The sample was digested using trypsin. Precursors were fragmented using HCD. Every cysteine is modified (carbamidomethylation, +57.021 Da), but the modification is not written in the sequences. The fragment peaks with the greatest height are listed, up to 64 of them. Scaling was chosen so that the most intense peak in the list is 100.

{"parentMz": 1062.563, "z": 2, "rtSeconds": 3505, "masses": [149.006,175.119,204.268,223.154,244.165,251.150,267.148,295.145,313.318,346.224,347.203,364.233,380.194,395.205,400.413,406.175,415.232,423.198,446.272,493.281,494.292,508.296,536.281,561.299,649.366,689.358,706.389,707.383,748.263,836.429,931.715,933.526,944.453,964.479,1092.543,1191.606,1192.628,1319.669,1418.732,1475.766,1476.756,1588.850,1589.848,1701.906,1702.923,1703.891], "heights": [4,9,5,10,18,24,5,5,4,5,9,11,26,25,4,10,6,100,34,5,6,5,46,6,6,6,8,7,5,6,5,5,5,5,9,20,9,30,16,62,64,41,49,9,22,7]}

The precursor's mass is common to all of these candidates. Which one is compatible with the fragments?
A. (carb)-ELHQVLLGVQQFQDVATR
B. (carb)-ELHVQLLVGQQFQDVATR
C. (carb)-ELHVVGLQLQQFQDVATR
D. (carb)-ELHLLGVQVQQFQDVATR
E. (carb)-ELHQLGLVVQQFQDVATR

D ((carb)-ELHLLGVQVQQFQDVATR). b and y ions matched in the spectrum: 12 for A, 10 for B, 10 for C, 19 for D and 12 for E.

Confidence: 99%
Peak labels:
423.198,b3
1475.766,y13
1589.848,y14+i
536.281,b4
1588.850,y14
446.272,y4
1319.669,y11
395.205,a3
251.150,int(LH)
1191.606,y10
1418.732,y12
364.233,int(LHL)
223.154,int(LH-28)
1092.543,y9
347.203,y3
175.119,y1
1701.906,y15
706.389,b6
561.299,y5
689.358,y6
836.429,y7
649.366,b5
933.526,b8
964.479,y8